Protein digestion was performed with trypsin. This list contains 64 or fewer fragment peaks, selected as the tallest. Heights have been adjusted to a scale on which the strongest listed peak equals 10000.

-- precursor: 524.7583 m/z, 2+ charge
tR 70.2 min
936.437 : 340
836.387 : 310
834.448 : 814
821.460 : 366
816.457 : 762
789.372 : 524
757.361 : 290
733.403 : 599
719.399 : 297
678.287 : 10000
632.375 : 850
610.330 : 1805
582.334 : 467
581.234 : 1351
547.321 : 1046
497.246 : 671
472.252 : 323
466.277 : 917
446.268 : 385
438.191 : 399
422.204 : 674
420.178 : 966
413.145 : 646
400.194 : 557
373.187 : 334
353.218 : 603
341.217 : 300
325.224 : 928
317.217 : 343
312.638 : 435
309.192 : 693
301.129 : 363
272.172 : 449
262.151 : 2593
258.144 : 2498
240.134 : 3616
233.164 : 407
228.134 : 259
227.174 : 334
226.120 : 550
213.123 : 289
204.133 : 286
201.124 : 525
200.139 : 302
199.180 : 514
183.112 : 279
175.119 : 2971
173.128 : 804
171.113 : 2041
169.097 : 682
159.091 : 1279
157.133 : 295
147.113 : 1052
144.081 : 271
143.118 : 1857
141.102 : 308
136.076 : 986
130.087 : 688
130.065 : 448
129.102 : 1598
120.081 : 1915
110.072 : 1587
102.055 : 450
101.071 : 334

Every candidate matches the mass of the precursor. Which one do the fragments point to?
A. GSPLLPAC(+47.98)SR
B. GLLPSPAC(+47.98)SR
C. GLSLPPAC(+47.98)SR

C = GLSLPPAC(+47.98)SR. In terms of matched b and y ions, the counts are 4 for A, 5 for B and 7 for C.

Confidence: fairly confident, 90%
Labelled peaks:
175.119 y1
262.151 y2
413.145 y3
581.234 y5
678.287 y6
171.113 b2
258.144 b3
240.134 b3-H2O
353.218 b4-H2O
547.321 b6-H2O
143.118 a2
141.102 internal PA-CO
169.097 internal PA
173.128 internal LS-CO
183.112 internal LS-H2O
201.124 internal LS